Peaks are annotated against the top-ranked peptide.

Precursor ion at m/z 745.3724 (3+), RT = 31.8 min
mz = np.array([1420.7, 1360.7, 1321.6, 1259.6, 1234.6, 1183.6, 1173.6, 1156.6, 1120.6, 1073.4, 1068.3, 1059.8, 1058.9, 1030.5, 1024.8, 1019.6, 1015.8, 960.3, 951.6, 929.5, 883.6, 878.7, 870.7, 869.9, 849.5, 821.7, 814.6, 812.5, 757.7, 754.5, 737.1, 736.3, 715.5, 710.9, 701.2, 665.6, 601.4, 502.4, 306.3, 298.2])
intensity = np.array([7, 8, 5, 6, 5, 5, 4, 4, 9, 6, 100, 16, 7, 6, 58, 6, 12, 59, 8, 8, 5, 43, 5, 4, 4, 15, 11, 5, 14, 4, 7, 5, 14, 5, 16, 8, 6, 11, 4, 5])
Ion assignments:
- 298.2: b(3)-H2O
- 502.4: y(4)
- 601.4: y(5)
- 665.6: y(11)²⁺
- 701.2: y(12)²⁺
- 710.9: b(12)²⁺
- 715.5: y(6)
- 757.7: y(13)²⁺
- 812.5: y(14)-H2O²⁺
- 814.6: y(7)
- 821.7: y(14)²⁺
- 878.7: y(15)²⁺
- 929.5: y(8)
- 960.3: y(16)²⁺
- 1015.8: y(17)-H2O²⁺
- 1024.8: y(17)²⁺
- 1030.5: b(18)²⁺
- 1059.8: y(18)-NH3²⁺
- 1068.3: y(18)²⁺
- 1156.6: y(10)-NH3
- 1173.6: y(10)
- 1420.7: b(12)
Call: VSEYNQLARDEDVNVLVDR (near certain)
PTMs: none; Bond coverage: 15 of 18; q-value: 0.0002; Neutral mass: 2233.095 Da

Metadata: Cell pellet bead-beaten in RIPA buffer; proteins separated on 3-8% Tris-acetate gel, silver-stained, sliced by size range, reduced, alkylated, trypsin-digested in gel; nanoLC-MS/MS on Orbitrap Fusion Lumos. Digestion of the proteins employed trypsin. The spectra were recorded on Orbitrap Fusion Lumos. The fragment scans are low resolution (about ±0.5 m/z).